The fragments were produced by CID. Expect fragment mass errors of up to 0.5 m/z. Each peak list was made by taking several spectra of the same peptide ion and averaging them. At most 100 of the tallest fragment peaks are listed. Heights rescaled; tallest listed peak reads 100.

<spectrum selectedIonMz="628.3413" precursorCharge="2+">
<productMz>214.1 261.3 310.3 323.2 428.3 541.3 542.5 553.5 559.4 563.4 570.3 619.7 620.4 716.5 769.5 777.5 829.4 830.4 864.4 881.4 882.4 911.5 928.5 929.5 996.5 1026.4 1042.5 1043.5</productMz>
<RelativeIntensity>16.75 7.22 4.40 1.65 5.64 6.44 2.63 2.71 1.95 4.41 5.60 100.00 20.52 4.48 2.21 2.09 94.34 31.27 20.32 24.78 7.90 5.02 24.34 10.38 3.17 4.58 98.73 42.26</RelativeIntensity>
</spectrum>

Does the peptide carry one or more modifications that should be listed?
No, none to report.

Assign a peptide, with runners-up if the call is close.
NVNVNININNK, 99%

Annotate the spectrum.
261.3 y2 | 829.4 y7 | 928.5 y8 | 1042.5 y9 | 214.1 b2 | 541.3 b5 | 881.4 b8 | 911.5 y8-NH3 | 310.3 b3-H2O | 864.4 b8-NH3 | 619.7 prec-H2O 2+ | 542.5 b5 isotope | 830.4 y7 isotope | 882.4 b8 isotope | 929.5 y8 isotope | 1043.5 y9 isotope

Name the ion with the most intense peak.
m/z 619.7, ion prec-H2O 2+, the whole peptide after loss of water.

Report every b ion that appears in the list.
b2, b5 and b8.